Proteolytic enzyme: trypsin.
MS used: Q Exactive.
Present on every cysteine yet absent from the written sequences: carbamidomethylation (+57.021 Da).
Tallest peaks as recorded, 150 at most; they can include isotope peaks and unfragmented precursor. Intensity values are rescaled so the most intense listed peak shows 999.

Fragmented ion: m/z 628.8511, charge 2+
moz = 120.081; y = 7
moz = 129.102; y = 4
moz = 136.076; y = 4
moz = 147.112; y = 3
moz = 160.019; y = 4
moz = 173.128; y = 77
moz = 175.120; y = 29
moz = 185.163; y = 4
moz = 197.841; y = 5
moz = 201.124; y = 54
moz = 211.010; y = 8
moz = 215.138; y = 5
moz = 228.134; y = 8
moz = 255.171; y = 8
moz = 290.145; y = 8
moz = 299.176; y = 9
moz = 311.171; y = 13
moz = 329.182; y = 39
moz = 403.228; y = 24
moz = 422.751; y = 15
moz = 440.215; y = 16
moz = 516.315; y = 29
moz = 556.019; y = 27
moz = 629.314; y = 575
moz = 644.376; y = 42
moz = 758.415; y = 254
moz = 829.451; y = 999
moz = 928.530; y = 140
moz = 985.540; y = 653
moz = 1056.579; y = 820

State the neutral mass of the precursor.
The neutral mass is 1255.688 Da, from (m/z − 1.00728) × 2.

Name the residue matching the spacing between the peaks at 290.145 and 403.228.
The peaks are 113.083 apart, matching leucine or isoleucine (L/I) with residue mass 113.084.

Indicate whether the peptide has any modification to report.
The answer is no.

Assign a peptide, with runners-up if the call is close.
1. SLAGVANQLLDR [99%]

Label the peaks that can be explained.
173.128 (a2), 175.120 (y1), 201.124 (b2), 228.134 (AGV internal), 290.145 (y2), 311.171 (b4-H2O), 329.182 (b4), 403.228 (y3), 516.315 (y4), 644.376 (y5), 758.415 (y6), 829.451 (y7), 928.530 (y8), 985.540 (y9), 1056.579 (y10)

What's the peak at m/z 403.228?
Assignment for m/z 403.228: y3, i.e. the last 3 residues (LDR), charge 1+.

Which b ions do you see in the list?
b2 and b4.

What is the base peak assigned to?
m/z: 829.451 | Ion: y7 | Description: the last 7 residues (ANQLLDR), charge 1+